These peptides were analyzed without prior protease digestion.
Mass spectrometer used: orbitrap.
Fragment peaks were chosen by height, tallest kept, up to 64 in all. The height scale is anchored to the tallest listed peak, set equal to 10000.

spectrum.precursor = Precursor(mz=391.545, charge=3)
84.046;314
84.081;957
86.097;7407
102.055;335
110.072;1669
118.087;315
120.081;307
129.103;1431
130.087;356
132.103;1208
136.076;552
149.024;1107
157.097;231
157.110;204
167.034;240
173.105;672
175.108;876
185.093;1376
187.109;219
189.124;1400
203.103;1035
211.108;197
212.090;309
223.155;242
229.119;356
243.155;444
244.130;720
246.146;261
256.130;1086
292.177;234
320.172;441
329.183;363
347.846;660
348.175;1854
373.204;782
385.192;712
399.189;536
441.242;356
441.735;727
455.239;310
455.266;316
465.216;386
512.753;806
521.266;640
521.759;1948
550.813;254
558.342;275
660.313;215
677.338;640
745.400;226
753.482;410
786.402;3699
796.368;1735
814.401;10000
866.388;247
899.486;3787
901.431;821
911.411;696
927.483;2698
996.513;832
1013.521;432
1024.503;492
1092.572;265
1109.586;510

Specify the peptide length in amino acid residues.
9 residues in total.

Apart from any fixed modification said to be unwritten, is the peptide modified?
No reportable modification.

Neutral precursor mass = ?
The neutral mass is 1171.613 Da, from (m/z − 1.00728) × 3.

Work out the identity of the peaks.
m/z 132.103: y1 +L
m/z 246.146: y2 +N
m/z 320.172: b2 +RY
m/z 677.338: b5 +KND
m/z 814.401: b6 +H
m/z 927.483: b7 +I
m/z 521.266: b8++ +N
m/z 229.119: y2-NH3
m/z 660.313: b5-NH3
m/z 399.189: b6-NH3++
m/z 455.239: b7-H2O++
m/z 1024.503: b8-NH3
m/z 512.753: b8-NH3++
m/z 292.177: a2
m/z 786.402: a6
m/z 899.486: a7
m/z 84.081: imm K-NH3
m/z 86.097: imm L/I
m/z 110.072: imm H
m/z 136.076: imm Y

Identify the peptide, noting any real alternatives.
{"RYKNDHINL": 0.99}

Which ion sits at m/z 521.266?
The signal at m/z 521.266 corresponds to b8++, namely the first 8 residues (RYKNDHIN), charge 2+.

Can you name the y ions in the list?
y1 and y2.